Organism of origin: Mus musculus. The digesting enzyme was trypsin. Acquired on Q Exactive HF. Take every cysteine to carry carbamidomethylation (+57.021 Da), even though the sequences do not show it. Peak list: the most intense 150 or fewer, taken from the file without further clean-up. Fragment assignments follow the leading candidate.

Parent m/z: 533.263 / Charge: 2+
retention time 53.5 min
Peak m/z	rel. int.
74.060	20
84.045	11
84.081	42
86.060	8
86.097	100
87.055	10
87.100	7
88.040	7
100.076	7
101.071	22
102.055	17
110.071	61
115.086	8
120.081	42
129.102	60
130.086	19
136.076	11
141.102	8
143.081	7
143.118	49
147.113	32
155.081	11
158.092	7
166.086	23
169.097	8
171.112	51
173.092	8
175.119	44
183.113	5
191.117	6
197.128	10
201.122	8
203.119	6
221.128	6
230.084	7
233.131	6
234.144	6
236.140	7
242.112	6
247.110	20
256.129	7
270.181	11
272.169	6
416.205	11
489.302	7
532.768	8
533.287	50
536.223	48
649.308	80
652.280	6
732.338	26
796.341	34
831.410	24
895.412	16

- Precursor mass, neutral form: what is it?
  1064.511 Da, found by subtracting 1.00728 from the m/z and multiplying the difference by 2.

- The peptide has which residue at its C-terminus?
  R (arginine).

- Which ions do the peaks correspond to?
  m/z 86.097: immonium L/I
m/z 87.055: immonium N
m/z 87.100: immonium L/I M+1
m/z 143.118: a2
m/z 158.092: y1-NH3
m/z 171.112: b2
m/z 175.119: y1
m/z 183.113: internal IS-H2O
m/z 201.122: internal IS
m/z 247.110: internal VM[+15.9949]
m/z 270.181: b3
m/z 536.223: y4
m/z 649.308: y5
m/z 796.341: y6
m/z 831.410: y7-CH4SO
m/z 895.412: y7

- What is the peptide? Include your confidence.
  AVVM[+15.9949]ISCNR (prob. 99%)

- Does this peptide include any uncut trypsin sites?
  No site was missed.

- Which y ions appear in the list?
  y1, y4, y5, y6 and y7.

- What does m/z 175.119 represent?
  Peak m/z 175.119 -> y1: the last residue (R), charge 1+.

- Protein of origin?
  Cation-dependent mannose-6-phosphate receptor (M6pr, P24668), residues 140 to 148.